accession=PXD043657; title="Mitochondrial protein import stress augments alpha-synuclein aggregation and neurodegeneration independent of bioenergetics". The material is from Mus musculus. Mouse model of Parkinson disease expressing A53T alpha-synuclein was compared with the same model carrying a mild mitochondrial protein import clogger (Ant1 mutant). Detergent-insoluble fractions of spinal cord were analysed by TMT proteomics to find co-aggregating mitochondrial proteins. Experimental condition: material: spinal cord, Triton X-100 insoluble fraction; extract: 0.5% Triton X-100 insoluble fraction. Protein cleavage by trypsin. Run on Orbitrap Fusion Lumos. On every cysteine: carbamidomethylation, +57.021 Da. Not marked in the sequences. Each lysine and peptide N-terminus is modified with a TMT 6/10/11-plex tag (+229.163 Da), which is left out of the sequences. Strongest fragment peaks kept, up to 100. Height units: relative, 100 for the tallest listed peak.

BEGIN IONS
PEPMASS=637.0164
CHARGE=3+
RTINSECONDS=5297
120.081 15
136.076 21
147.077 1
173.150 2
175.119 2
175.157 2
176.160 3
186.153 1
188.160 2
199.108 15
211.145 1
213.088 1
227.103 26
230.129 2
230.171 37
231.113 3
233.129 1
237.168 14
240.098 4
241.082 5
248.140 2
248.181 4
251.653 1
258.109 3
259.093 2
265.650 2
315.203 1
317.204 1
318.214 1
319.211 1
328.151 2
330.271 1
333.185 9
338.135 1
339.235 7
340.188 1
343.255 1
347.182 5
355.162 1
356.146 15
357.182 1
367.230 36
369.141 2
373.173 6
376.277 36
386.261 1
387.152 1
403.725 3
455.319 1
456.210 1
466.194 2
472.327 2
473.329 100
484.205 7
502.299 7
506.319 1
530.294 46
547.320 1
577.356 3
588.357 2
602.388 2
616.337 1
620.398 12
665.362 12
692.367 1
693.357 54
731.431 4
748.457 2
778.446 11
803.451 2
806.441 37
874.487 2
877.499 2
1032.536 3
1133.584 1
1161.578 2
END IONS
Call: HYYLPEEQFPK
Est. probability: 99%
Other contenders: nothing close
Explained intensity: 89%
Cleavages seen: 9 of 10
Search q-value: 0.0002
Neutral mass: 1908.027 Da
Cleavage: one end was not made by the enzyme
Residues whose order the peaks leave open: P5-E6
Annotation: 120.08 [imm F]; 136.08 [imm Y]; 199.11 [int(PE-CO)]; 211.15 [int(LP)]; 227.10 [int(PE)]; 230.17 [intact tag]; 237.17 [y(2)^2]; 240.10 [int(EQ-H2O)]; 241.08 [int(EE-H2O)]; 258.11 [int(EQ)]; 259.09 [int(EE)]; 265.65 [b(2)^2]; 338.14 [int(PEE-H2O)]; 339.24 [a(1)]; 340.19 [int(LPE)]; 347.18 [b(3)^2]; 356.15 [int(PEE)]; 367.23 [b(1)]; 369.14 [int(EEQ-H2O)]; 376.28 [y(1)]; 387.15 [int(EEQ)]; 403.73 [b(4)^2]; 455.32 [y(2)-H2O]; 473.33 [y(2)]; 484.21 [int(PEEQ)]; 502.30 [a(2)]; 530.29 [b(2)]; 602.39 [y(3)-H2O]; 620.40 [y(3)]; 665.36 [a(3)]; 693.36 [b(3)]; 731.43 [y(4)-NH3]; 748.46 [y(4)]; 778.45 [a(4)]; 806.44 [b(4)]; 877.50 [y(5)]; 1032.54 [b(6)]; 1133.58 [a(7)]; 1161.58 [b(7)]